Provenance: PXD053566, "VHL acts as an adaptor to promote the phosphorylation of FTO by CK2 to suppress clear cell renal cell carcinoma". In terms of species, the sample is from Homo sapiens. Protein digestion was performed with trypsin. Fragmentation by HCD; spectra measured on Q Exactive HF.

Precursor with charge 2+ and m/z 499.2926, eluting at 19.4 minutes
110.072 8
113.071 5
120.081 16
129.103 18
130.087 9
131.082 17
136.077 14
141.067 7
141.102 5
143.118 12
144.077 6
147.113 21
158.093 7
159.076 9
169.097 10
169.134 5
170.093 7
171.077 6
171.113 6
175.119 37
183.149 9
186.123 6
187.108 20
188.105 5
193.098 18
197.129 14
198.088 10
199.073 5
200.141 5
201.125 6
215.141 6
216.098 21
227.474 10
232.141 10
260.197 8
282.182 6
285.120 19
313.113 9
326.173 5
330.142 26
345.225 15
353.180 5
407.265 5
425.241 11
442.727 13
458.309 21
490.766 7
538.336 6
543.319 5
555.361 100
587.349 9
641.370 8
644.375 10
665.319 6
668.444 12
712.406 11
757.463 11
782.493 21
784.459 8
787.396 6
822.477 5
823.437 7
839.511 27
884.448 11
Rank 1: [Carbamidomethyl]-TGNIPALVR
Probability: 85%
Calculated monoisotopic mass: 996.5716 Da | Error: -1.0 ppm | Share of listed intensity explained: 45% | Bonds covered: 6 of 8 | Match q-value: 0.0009 | Protein match: Exportin-2 (CSE1L, P55060) | Position in protein: 698-706 | Species: Homo sapiens | Stretches of unproven order: A6-V8
Peak labels: {"y(5)+": 555.361, "y(1)+": 175.119, "y(8)+": 839.511, "b(3)+": 330.142, "b(2)+": 216.098, "y(4)+": 458.309, "y(7)+": 782.493, "a(1)+": 131.082, "y(6)+": 668.444, "b(2)-H2O+": 198.088, "int PA": 169.097, "b(1)+": 159.076, "b(3)-NH3+": 313.113, "y(1)-NH3+": 158.093, "y(5)-NH3+": 538.336, "int IPA": 282.182, "int PA-CO": 141.102, "a(2)+": 188.105, "y(8)-NH3+": 822.477}